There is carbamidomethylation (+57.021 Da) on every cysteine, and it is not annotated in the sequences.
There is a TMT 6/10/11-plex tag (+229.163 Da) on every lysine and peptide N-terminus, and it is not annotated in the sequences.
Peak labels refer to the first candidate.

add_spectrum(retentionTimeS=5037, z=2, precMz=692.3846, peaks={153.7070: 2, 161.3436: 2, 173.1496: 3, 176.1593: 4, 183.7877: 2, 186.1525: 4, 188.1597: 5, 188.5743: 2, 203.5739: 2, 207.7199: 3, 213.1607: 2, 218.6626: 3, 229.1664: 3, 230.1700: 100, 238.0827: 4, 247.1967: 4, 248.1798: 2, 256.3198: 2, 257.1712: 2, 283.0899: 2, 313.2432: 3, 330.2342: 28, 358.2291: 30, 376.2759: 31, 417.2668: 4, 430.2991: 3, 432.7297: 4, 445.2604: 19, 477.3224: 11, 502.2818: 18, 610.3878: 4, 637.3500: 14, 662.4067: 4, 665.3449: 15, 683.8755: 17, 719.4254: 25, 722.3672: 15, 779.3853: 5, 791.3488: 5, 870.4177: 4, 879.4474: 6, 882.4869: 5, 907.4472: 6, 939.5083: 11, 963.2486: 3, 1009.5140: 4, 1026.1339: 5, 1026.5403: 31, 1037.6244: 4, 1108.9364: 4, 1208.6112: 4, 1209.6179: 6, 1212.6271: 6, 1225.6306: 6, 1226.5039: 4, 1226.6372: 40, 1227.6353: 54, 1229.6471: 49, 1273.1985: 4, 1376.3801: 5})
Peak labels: 230.1700 [intact tag], 1026.5403 [y8], 376.2759 [y1], 358.2291 [b1], 330.2342 [a1], 719.4254 [y5], 445.2604 [b2], 502.2818 [b3], 683.8755 [p-NH3^2], 665.3449 [b4], 722.3672 [b5], 637.3500 [a4], 939.5083 [y7], 477.3224 [y2], 879.4474 [a7], 907.4472 [b7], 882.4869 [y6], 779.3853 [b6], 1009.5140 [y8-NH3], 417.2668 [a2], 662.4067 [y4]
Possible identities:
1. QSGYGGQTK | almost certain, 99%
Modified residues: only the fixed ones | Molecular formula: C54[13C]8H100N14[15N]2O19 | Precursor error: -1.0 ppm | Explained intensity: 60% | Bonds covered: 8 of 8 | Measured neutral mass: 1382.755 Da

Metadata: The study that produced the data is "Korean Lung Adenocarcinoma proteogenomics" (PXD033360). The sample was sourced from Homo sapiens. Digest: trypsin. Tandem mass spectra were obtained on Q Exactive by means of HCD fragmentation.